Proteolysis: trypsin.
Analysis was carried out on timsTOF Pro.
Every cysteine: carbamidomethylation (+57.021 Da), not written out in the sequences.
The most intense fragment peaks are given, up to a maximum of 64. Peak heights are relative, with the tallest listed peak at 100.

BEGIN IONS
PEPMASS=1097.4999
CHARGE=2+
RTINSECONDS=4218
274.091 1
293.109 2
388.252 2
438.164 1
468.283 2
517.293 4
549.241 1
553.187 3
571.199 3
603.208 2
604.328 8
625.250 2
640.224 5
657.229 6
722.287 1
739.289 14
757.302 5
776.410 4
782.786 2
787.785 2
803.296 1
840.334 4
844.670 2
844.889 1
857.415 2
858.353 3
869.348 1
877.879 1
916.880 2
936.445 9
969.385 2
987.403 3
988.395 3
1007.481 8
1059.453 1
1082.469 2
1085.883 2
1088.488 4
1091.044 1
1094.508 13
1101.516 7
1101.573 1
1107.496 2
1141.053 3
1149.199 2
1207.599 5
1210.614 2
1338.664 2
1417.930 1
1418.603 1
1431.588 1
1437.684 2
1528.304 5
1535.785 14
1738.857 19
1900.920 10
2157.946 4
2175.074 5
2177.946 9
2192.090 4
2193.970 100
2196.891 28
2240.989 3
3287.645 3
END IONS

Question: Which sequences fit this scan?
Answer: EYYDSVTELSACTASELQK, 99%

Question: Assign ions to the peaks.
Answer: y3+ 388.252, y4+ 517.293, y5+ 604.328, y7+ 776.410, y8+ 936.445, y9+ 1007.481, y10+ 1094.508, y11+ 1207.599, y13+ 1437.684, b2+ 293.109, b4+ 571.199, b6+ 757.302, b7+ 858.353, b8+ 987.403, b12+ 1418.603, b3-H2O+ 438.164, b4-H2O+ 553.187, b5-H2O+ 640.224, b6-H2O+ 739.289, b7-H2O+ 840.334, b8-H2O+ 969.385, b9-H2O+ 1082.469, parent-H2O++ 1088.488, parent+ 2193.970

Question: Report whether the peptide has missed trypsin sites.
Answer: None present.

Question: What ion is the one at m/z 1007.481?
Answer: Peak at m/z 1007.481, assigned y9+: the last 9 residues (ACTASELQK), charge 1+.

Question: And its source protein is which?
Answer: Transferrin-like domain-containing protein (EOD39_6957, A0A444U8B4, Acipenser ruthenus), residues 669 to 687 (shared; other genes: 2).

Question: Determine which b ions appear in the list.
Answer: b2, b4, b6, b7, b8 and b12.